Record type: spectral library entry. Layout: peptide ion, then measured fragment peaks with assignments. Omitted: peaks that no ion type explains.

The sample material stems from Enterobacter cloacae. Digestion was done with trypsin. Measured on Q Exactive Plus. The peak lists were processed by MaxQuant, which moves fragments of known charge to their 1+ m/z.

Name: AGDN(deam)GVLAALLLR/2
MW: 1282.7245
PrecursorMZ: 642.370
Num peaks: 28
101.072 4 a2
129.066 10 b2
145.062 2 int GD-CO
173.057 2 int GD
175.120 11 y1
185.130 2 int LA
244.094 11 b3
256.168 2 int LAA
272.125 10 int N(deam)GV
288.084 6 int GDN(deam)
288.204 5 y2
345.106 2 int GDN(deam)G
359.120 3 b4
384.263 2 y3-NH3
387.151 3 int DN(deam)GV
398.132 2 b5-H2O
401.289 8 y3
487.217 6 a6
497.201 5 b6-H2O
514.374 9 y4
515.213 4 b6
585.411 25 y5
656.448 63 y6
769.532 100 y7
868.601 24 y8
925.623 18 y9
1040.651 21 y10
1155.670 3 y11
Estimated confidence: 0.99

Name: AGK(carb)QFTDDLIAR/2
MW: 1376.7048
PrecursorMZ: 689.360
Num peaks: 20
101.072 15 a2
120.081 20 imm F
129.066 5 b2
175.119 25 y1
199.181 36 int LI-CO
227.176 11 int LI
246.157 15 y2
283.140 24 b3-NH3
300.167 31 b3
359.242 7 y3
411.198 6 b4-NH3
472.325 16 y4
587.353 17 y5
702.380 16 y6
803.429 65 y7
932.479 5 y8-H2O
950.496 100 y8
1060.548 20 y9-H2O
1061.533 31 y9-NH3
1078.554 47 y9
Estimated confidence: 0.85

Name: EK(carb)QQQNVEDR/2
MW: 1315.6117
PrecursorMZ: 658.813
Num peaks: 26
101.072 27 imm Q
102.056 5 a1
175.119 51 y1
257.125 16 int QQ
283.141 40 b2-H2O
284.124 22 b2-NH3
290.146 39 y2
300.167 6 int K(carb)Q
301.152 14 b2
401.180 6 y3-H2O
411.198 19 b3-H2O
419.189 80 y3
429.214 7 b3
435.709 6 y7-H2O++
518.258 39 y4
594.295 44 y9++
614.295 60 y5-H2O
632.300 84 y5
743.333 26 y6-NH3
760.360 87 y6
870.406 8 y7-H2O
871.393 32 y7-NH3
888.420 100 y7
998.465 44 y8-H2O
999.454 22 y8-NH3
1016.477 85 y8
Estimated confidence: 0.85

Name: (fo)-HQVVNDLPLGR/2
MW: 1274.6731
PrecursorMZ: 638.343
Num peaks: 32
101.072 9 imm Q
110.072 26 imm H
138.066 4 a1
143.118 23 int LG-CO
166.061 26 b1
171.113 17 int LG
175.119 14 y1
232.141 5 y2
266.125 24 a2
276.109 17 b2-H2O
294.120 100 b2
365.193 12 a3
375.177 9 b3-H2O
393.188 47 b3
425.252 10 y4-NH3
442.278 35 y4
464.262 3 a4
492.257 10 b4
555.362 66 y5
670.389 13 y6
703.312 9 b6-H2O
721.327 11 b6
784.432 50 y7
834.413 3 b7
866.482 3 y8-NH3
883.500 91 y8
965.535 3 y9-NH3
982.569 71 y9
1092.619 9 y10-H2O
1093.604 10 y10-NH3
1110.623 15 y10
1275.688 17 p
Estimated confidence: 0.90